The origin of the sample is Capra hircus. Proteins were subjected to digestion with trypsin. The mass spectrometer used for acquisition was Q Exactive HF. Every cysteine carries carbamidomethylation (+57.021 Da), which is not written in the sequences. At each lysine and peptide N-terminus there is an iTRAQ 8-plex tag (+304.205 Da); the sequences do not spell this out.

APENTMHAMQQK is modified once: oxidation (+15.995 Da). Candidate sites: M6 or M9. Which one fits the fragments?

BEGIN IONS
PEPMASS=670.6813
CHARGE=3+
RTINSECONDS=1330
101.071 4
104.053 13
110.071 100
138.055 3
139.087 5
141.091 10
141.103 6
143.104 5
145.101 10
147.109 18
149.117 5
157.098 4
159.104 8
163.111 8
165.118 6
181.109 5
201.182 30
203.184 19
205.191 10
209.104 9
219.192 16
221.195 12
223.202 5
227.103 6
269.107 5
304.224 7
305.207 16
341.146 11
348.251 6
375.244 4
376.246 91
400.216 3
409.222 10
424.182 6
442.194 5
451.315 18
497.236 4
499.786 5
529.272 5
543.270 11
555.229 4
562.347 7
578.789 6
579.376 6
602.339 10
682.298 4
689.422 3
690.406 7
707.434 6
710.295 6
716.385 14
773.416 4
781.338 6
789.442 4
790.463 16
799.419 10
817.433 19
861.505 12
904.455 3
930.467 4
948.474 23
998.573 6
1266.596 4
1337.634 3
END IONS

Site = M9; peptide = APENTMHAM[Oxidation]QQK. Evidence: b_7²⁺ at 543.270, b_8²⁺ at 578.789 and b_6 at 948.474. Fits M9. Does not fit M6.

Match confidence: very strong, 99%
Peak annotations:
110.071	imm H
376.246	b_1
948.474	b_6
817.433	b_5
451.315	y_1
716.385	b_4
104.053	imm M
861.505	y_5-CH4SO
543.270	b_7²⁺
341.146	int. PEN
602.339	b_3
799.419	b_5-H2O
209.104	int. HA
690.406	y_3-NH3
562.347	y_2-NH3
707.434	y_3
227.103	int. PE
348.251	a_1
578.789	b_8²⁺
579.376	y_2
710.295	int. PENTMH
442.194	int. PENT
181.109	int. HA-CO
269.107	int. MH
789.442	a_5
101.071	imm Q
930.467	b_6-H2O
689.422	y_3-H2O